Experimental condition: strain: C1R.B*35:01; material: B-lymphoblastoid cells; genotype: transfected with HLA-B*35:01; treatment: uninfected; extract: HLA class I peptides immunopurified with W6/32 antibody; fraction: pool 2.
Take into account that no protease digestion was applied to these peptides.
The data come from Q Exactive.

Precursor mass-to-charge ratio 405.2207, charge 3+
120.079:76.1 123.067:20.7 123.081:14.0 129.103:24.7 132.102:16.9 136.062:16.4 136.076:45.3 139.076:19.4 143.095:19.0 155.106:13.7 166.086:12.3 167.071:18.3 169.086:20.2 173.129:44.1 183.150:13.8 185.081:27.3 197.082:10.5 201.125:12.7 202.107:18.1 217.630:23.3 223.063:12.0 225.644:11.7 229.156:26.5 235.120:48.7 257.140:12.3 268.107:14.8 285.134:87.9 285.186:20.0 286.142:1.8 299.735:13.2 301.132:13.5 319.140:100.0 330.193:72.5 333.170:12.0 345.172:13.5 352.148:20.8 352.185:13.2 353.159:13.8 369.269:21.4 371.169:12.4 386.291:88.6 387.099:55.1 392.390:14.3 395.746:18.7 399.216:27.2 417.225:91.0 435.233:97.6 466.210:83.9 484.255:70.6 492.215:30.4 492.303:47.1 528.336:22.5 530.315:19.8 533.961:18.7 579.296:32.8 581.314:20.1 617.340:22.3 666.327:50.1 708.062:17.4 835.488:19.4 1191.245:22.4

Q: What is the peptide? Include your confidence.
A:
- HPLSISIFHY (prob. 99%)

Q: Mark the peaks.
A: F immonium = 120.079, Y immonium = 136.076, LS-CO internal = 173.129, LS internal = 201.125, b2 = 235.120, FH-CO internal = 257.140, FH internal = 285.134, y2-H2O = 301.132, y2 = 319.140, b3-H2O = 330.193, precursor-H2O+++ = 399.216, b4-H2O = 417.225, b4 = 435.233, y3 = 466.210, b5-H2O = 530.315, y4 = 579.296, b6-H2O = 617.340, y5 = 666.327

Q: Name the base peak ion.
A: That's y2 at m/z 319.140, in other words the last 2 residues (HY), charge 1+.

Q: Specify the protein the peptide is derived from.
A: S-adenosylmethionine synthase isoform type-2 (MAT2A, P31153), residues 326 to 335.

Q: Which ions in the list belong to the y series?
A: y2, y3, y4 and y5.